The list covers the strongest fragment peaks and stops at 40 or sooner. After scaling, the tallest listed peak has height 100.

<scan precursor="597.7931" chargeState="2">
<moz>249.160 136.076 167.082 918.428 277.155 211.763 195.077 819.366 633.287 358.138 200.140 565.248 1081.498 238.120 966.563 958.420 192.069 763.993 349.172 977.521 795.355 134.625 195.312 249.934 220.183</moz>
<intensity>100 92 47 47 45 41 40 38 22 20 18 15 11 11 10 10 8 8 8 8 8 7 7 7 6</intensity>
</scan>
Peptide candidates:
1) LYVWNNEEK	very high
Formula: C55H79N13O17 | Calculated monoisotopic mass: 1193.5717 Da | Precursor error: -0.0 ppm | Share of listed intensity explained: 59% | Cleavages seen: 4 of 8 | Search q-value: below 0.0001 | Source protein: Poly(glycerol-phosphate) alpha-glucosyltransferase (tagE, P13484) | Species: Bacillus subtilis | Measured neutral mass: 1193.572 Da | Order not fixed by the main ion series: N5-K9
Annotated peaks:
633.287: y5+
819.366: y6+
918.428: y7+
1081.498: y8+
277.155: b2+
249.160: a2+
358.138: internal NNE
136.076: Y immonium

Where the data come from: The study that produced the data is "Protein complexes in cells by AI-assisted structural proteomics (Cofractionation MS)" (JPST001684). Organism(s): Bacillus subtilis subsp. subtilis str. 168. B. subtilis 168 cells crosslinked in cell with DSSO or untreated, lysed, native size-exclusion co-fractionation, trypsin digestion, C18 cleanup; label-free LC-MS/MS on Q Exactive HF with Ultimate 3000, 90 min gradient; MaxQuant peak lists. Sample details: strain: 168. The protease here was trypsin.